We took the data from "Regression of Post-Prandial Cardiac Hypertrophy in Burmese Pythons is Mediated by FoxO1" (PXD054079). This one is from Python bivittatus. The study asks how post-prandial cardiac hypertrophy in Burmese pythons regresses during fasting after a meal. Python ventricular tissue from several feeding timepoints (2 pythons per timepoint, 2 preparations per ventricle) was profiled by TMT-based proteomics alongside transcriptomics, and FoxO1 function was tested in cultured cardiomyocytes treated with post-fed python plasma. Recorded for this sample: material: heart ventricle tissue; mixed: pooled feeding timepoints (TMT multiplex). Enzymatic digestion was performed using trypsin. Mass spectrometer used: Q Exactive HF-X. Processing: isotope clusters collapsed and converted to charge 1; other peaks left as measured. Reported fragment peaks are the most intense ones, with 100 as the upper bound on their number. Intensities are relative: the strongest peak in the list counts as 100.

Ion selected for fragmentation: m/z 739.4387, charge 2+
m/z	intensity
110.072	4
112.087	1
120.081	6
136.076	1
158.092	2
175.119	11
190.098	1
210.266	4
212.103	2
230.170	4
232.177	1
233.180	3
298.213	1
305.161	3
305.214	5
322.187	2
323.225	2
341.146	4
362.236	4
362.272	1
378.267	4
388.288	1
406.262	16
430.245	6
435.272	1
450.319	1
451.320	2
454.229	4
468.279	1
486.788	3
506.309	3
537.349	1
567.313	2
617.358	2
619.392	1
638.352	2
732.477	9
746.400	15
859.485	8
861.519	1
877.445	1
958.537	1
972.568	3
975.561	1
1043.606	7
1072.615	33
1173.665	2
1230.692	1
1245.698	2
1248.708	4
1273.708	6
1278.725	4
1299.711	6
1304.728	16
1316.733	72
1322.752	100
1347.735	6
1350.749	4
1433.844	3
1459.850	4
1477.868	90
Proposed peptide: [+304.2071]-TPNELLALFR (99%)
Mods: a TMTpro tag on the N-terminus
Molecular formula: C62[13C]7H113N15[15N]2O18
Monoisotopic mass: 1476.8625 Da
Precursor error: +0.2 ppm
Backbone bonds with an ion: 9 of 9
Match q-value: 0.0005
Protein: Peroxidasin homolog isoform X1 (LOC103051444, A0A9F5N573)
Residues: 453-462
Observed mass: 1476.863 Da
Explained peaks:
parent	1477.868
y9	1072.615
b1	406.262
b4	746.400
y1	175.119
y6	732.477
b5	859.485
b7	1043.606
Imm-F	120.081
intact tag	305.214
a1	378.267
int. PNE	341.146
int. PNEL	454.229
y2-NH3	305.161
y4	506.309
b6	972.568
y2	322.187
int. PNELLA	638.352
int. PNELL	567.313
b3	617.358
y1-NH3	158.092
Imm-R-NH3	112.087
y3	435.272
y8-NH3	958.537
y7	861.519
y5	619.392
int. LLA	298.213
y8	975.561